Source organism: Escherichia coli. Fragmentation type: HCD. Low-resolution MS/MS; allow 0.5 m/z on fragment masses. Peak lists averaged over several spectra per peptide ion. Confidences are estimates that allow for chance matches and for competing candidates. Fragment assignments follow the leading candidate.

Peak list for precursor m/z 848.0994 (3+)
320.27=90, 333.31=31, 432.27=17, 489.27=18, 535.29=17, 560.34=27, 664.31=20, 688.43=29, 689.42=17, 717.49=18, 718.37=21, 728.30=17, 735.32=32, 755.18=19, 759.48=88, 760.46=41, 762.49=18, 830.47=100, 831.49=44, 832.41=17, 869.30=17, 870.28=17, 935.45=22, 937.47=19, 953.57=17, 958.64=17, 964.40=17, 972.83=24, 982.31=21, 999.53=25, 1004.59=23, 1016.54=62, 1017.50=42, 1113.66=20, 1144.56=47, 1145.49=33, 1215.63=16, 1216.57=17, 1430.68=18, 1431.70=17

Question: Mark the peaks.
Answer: {"y3": 333.31, "y4": 432.27, "y5": 560.34, "b12²⁺": 664.31, "y6": 688.43, "y7": 759.48, "y7 13C": 760.46, "y8": 830.47, "y8 13C": 831.49, "b9": 999.53, "y9": 1016.54, "y9 13C": 1017.50, "y10": 1144.56, "y10 13C": 1145.49, "y11": 1215.63, "y13": 1430.68, "y13 13C": 1431.70}

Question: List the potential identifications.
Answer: GYFNSGFLLINTAQWAAQQVSAR (99%)

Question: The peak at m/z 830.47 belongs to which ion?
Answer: The annotation at m/z 830.47 is y8, which stands for the last 8 residues (AAQQVSAR), charge 1+.